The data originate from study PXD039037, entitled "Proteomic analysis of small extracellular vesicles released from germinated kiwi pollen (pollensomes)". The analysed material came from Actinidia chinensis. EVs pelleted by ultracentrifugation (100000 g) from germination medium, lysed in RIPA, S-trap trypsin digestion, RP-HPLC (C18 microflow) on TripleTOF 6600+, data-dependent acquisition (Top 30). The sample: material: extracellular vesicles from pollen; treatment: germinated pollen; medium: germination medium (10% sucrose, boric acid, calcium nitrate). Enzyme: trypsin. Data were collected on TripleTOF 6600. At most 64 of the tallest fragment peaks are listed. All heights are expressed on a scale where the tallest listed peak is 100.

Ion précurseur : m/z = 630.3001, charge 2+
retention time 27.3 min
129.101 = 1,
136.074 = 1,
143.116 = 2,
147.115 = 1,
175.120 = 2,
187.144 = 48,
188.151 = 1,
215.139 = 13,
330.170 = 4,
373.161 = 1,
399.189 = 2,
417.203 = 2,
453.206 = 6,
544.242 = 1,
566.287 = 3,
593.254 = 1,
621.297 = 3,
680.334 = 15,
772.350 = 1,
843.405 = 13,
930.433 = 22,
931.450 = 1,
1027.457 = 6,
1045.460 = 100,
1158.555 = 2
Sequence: TLDSYNLYDR
Conf.: firm, 99%
Other candidates: n/a
Mods: none
Elemental formula: C55H82N14O20
Monoisotopic mass: 1258.5830 Da
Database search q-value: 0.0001
Observed mass: 1258.586 Da
Fragment assignments:
1045.460  y8
187.144  a2
930.433  y7
680.334  y5
843.405  y6
215.139  b2
453.206  y3
1027.457  y8-H2O
330.170  b3
566.287  y4
621.297  precursor-H2O++
1158.555  y9
175.120  y1
399.189  b4-H2O
417.203  b4
136.074  Y immonium